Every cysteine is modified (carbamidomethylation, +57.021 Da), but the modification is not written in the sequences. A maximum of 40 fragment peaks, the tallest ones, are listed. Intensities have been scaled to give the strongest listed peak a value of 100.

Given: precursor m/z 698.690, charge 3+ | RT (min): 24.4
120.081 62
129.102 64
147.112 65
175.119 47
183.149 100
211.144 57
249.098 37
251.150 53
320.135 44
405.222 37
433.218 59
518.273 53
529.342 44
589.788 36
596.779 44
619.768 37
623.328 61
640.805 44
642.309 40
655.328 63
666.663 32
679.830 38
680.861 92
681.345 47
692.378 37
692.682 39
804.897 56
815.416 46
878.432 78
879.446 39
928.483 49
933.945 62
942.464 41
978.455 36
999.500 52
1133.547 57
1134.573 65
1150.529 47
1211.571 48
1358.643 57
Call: PLQFHIFAEDQLHHSFK
Conf.: 99%
Calculated mass: 2093.0483 Da | Backbone bonds with an ion: 9 of 16 | Protein's organism: Homo sapiens | Measured neutral mass: 2093.048 Da | Residues whose order the peaks leave open: P1-L2, A8-L12, H14-F16
Labelled peaks: 120.08 is imm. F, 129.10 is y1-18, 147.11 is y1, 183.15 is a2, 211.14 is b2, 251.15 is internal-HI, 518.27 is y4, 623.33 is b5, 655.33 is y5, 679.83 is y11^2, 692.68 is precursor-18^3, 804.90 is y13^2, 878.43 is y14^2, 879.45 is y7-17, 933.95 is y15-17^2, 942.46 is y15^2, 1211.57 is y10, 1358.64 is y11

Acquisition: This sample is of Homo sapiens origin. Conditions of this sample: run type: fraction series; strain: HEK293; material: cells; fraction: 15. Cleavage enzyme: trypsin. Fragmentation was carried out by HCD.